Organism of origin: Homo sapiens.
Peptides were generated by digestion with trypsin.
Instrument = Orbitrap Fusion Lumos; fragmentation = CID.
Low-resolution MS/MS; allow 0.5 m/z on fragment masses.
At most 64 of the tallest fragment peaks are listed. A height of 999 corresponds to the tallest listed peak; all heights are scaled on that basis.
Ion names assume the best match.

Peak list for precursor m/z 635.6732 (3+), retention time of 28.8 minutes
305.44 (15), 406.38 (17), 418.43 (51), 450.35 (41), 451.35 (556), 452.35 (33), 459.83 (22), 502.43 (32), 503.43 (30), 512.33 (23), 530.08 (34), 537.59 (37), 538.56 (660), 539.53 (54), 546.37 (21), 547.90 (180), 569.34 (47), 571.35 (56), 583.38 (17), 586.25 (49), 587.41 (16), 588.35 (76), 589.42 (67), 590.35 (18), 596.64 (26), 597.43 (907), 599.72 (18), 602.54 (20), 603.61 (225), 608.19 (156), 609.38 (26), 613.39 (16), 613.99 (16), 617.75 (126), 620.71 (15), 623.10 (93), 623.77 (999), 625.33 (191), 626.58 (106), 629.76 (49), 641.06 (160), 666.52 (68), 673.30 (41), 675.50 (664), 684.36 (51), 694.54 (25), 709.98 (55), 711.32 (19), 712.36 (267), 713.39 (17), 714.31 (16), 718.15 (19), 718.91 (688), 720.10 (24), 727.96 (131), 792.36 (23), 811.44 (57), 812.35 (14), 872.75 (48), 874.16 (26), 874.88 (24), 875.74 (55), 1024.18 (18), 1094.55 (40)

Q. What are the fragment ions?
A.
451.35: y1
625.33: y3
712.36: y4
811.44: y5
608.19: b3
792.36: b5
512.33: b8^2
1094.55: b9
547.90: b9^2
597.43: b10^2
641.06: b11^2
727.96: b13^2
459.83: b7-H2O^2
588.35: b10-H2O^2
675.50: b12-H2O^2
718.91: b13-H2O^2
538.56: y2 or b9-H2O^2
452.35: y1 iso1
609.38: b3 iso1
713.39: y4 iso1
812.35: y5 iso1

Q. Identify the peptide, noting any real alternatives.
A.
  [+304.2071]-DTSPSSGSAVSSSK[+304.2071] (0.99)